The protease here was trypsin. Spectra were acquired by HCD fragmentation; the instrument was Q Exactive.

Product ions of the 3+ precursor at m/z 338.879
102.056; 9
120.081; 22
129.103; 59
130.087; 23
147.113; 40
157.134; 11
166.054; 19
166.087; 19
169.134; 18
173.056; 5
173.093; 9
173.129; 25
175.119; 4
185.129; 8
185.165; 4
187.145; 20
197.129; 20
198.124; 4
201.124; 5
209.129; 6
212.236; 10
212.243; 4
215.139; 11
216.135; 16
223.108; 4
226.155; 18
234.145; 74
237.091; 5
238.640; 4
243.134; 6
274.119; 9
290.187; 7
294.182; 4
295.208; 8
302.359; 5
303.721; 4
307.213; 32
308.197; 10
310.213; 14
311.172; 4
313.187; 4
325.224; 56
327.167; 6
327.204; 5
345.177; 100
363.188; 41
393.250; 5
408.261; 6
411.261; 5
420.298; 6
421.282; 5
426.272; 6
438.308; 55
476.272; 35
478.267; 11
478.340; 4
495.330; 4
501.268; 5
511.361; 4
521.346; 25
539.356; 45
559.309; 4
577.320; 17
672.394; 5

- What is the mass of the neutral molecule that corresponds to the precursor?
  That works out to 1013.615 Da: (m/z − 1.00728) × 3.

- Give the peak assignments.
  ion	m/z
y1	147.113
y2	234.145
y3	363.188
y4	476.272
y4^2	238.640
y5	577.320
b2	226.155
b3	325.224
b4	438.308
b5	539.356
y1-18	129.103
y1-17	130.087
y2-18	216.135
y3-18	345.177
y3-18^2	173.093
y5-18	559.309
y6-18	672.394
b2-17	209.129
b3-18	307.213
b3-17	308.197
b4-18	420.298
b4-17	421.282
b5-18	521.346
a5	511.361
internal PV-28	169.134
internal LT-28	187.145
internal PV	197.129
internal LT	215.139
internal IE	243.134
internal PVL	310.213
internal PVLT	411.261
Imm-E	102.056

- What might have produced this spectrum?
  KPVLTIESK
P(correct): 0.99
Not ruled out: none found

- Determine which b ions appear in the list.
  b2, b3, b4 and b5.

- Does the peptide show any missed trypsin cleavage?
  There are none.

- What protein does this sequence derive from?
  TolA colicin import membrane protein (tolA, Q5ZV68), residues 33 to 41.